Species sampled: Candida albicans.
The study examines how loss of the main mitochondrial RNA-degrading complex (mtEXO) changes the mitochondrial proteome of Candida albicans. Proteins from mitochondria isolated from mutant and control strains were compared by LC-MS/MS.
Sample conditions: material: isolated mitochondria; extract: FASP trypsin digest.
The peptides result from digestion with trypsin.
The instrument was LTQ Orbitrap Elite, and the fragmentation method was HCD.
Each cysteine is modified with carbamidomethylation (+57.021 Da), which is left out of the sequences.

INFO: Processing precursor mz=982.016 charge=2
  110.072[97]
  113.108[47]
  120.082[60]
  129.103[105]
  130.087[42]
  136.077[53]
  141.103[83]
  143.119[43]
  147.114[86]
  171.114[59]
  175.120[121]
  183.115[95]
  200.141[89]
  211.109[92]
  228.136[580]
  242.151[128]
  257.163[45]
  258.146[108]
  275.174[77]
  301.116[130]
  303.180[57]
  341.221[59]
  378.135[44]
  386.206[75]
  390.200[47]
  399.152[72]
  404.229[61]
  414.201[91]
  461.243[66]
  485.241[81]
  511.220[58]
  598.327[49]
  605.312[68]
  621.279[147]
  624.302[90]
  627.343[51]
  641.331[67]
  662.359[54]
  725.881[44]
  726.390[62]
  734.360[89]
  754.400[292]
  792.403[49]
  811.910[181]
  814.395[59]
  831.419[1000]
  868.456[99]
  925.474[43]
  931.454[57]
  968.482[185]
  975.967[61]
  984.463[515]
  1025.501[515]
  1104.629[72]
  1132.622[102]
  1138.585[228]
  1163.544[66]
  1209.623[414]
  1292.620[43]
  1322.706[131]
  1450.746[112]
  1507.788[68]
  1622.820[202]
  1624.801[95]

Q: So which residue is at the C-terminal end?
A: R (arginine).

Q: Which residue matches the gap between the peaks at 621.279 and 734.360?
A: Gap: 113.081 | Match: leucine or isoleucine (L/I) | Residue mass: 113.084

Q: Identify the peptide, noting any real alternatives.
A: {"LNIN(+0.98)GGAIALGHPLGCTGAR": "99%"}

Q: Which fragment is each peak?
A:
m/z 110.072: Imm-H
m/z 143.119: internal LG-CO
m/z 171.114: internal LG
m/z 175.120: y1
m/z 200.141: a2
m/z 211.109: b2-NH3
m/z 228.136: b2
m/z 242.151: internal GAI
m/z 301.116: internal N(+0.98)GGA
m/z 303.180: y3
m/z 341.221: b3
m/z 404.229: y4
m/z 605.312: y12++
m/z 621.279: y6
m/z 624.302: b7-NH3
m/z 641.331: b7
m/z 725.881: y15++
m/z 734.360: y7
m/z 811.910: y17++
m/z 814.395: y8-NH3
m/z 831.419: y8
m/z 868.456: y18++
m/z 925.474: y19++
m/z 968.482: y9
m/z 1025.501: y10
m/z 1104.629: a12
m/z 1132.622: b12
m/z 1138.585: y11
m/z 1209.623: y12
m/z 1322.706: y13
m/z 1450.746: y15
m/z 1507.788: y16
m/z 1622.820: y17

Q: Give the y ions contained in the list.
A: y1, y3, y4, y6, y7, y8, y9, y10, y11, y12, y13, y15, y16, y17, y18 and y19.

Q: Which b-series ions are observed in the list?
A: b2, b3, b7 and b12.